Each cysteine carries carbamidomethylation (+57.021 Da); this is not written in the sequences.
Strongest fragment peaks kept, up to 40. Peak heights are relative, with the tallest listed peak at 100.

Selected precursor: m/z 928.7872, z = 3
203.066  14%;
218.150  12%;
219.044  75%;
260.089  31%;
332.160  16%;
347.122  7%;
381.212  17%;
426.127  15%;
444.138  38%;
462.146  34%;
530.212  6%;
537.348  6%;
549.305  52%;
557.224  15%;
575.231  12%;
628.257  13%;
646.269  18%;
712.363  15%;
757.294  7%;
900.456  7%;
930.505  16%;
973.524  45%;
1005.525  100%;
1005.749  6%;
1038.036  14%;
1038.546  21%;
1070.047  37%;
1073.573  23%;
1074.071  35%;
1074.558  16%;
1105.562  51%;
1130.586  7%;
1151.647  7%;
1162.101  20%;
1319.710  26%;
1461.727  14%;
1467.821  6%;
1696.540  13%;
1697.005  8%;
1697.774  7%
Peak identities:
y2+ +AK	218.150
y3+ +Y	381.212
y5+ +PA	549.305
y6+ +Y	712.363
y16++	900.456
y18++ +PI	1005.525
y19++ +E	1070.047
y20++ +A	1105.562
y21++ +L	1162.101
b3+ +SGD	260.089
b4+ +S	347.122
b5+ +D	462.146
b6+ +L	575.231
b7+ +A	646.269
y18-CH4SO++	973.524
b5-H2O+	444.138
b6-H2O+	557.224
b7-H2O+	628.257
b8-H2O+	757.294
internal-DS	203.066
internal-YPA	332.160
internal-PIAVR	537.348
Proposed peptide: SGDSDLAEPIAVRPTSETVM[+15.9949]YPAYAK
Probability correct: 0.90
Elemental formula: C121H190N30O43S; Calculated monoisotopic mass: 2783.3324 Da; Error: +2.7 ppm; Matched intensity: 64%; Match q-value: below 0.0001; Observed mass: 2783.340 Da; Order taken from the database: S1-D3, P9-I10, A11-M20, P22-A23, A25-K26

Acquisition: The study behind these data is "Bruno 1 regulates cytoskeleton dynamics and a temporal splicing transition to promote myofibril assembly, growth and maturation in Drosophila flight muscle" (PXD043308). The sample is from Drosophila melanogaster. The sample: material: flight muscle. For digestion, trypsin was used. The mass spectrometer used was Q Exactive HF, with HCD as the fragmentation method.